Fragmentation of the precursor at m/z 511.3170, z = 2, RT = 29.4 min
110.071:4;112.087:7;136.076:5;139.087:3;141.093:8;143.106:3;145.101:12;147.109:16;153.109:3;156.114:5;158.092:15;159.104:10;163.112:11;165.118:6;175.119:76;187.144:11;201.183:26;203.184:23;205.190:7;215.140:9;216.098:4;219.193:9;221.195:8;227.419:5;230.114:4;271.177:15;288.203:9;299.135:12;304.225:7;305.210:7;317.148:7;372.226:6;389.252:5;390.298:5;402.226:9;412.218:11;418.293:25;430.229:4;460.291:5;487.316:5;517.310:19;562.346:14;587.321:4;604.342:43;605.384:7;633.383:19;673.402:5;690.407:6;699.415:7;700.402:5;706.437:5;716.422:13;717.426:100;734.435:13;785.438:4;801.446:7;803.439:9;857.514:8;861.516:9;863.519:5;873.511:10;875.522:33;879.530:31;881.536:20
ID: [iTRAQ8plex]-LSGATIR
Certainty: fair, 80%
Alternative assignments: [iTRAQ8plex]-LSGATLR (speculative, 15%)
Leucine and isoleucine cannot be told apart here.
Explained peaks for the leading candidate: R-NH3 immonium 112.087, y1-NH3 158.092, y1 175.119, SGA internal 216.098, GAT internal 230.114, y2-NH3 271.177, y2 288.203, intact tag 305.210, SGAT internal 317.148, y3-NH3 372.226, y3 389.252, a1 390.298, b1 418.293, y4 460.291, b2-H2O 487.316, y5 517.310, b3 562.346, y6-NH3 587.321, y6 604.342, b4 633.383, a5 706.437, b5-H2O 716.422, b5 734.435

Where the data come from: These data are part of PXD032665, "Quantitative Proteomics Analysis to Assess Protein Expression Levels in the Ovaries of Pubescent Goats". The origin of the sample is Capra hircus. The digest was prepared with trypsin. The peptides were measured on Q Exactive HF.